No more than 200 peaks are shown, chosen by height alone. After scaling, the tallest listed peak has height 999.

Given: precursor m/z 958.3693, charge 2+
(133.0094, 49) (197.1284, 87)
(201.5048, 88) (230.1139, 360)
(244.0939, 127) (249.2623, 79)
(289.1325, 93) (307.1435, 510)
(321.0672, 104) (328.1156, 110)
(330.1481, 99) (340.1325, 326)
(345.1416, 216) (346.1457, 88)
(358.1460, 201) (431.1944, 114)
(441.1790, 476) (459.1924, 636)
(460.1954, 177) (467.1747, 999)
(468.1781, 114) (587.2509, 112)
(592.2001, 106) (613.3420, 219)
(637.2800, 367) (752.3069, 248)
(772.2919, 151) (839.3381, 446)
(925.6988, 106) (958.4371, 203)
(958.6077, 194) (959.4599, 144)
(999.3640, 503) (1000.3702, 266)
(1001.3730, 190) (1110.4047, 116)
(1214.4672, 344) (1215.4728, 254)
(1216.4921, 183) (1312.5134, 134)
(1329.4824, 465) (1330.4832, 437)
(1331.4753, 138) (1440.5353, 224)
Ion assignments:
y2: 307.1435
y3: 467.1747
y5: 637.2800
y6: 752.3069
y7: 839.3381
y8: 999.3640
y10: 1214.4672
y11: 1329.4824
b3: 358.1460
b4: 459.1924
b5: 587.2509
y2-H2O: 289.1325
y9-NH3: 1110.4047
y12-NH3: 1440.5353
b3-H2O: 340.1325
b4-H2O: 441.1790
b7-NH3: 772.2919
a3: 330.1481
a4: 431.1944
int(TQ): 230.1139
int(QD): 244.0939
int(C[Carbamidomethyl]C[Carbamidomethyl]): 321.0672
int(TQD): 345.1416
int(TQD) isotope: 346.1457
b4 isotope: 460.1954
y3 isotope: 468.1781
y8 isotope: 1000.3702
y8 2nd isotope: 1001.3730
y10 isotope: 1215.4728
y11 isotope: 1330.4832
y11 2nd isotope: 1331.4753
Best hit: C[Pyro-carbamidomethyl]TLTQDSQC[Carbamidomethyl]SDGLC[Carbamidomethyl]C[Carbamidomethyl]K
Probability: 70%
Other contenders: n/a
Measured neutral mass: 1914.724 Da

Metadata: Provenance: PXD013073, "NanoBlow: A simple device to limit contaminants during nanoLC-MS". Species: Mus musculus. Sample details: material: brain tryptic digest; dose: 100 ng peptide injected. Digest: trypsin. These are HCD spectra acquired on Q Exactive.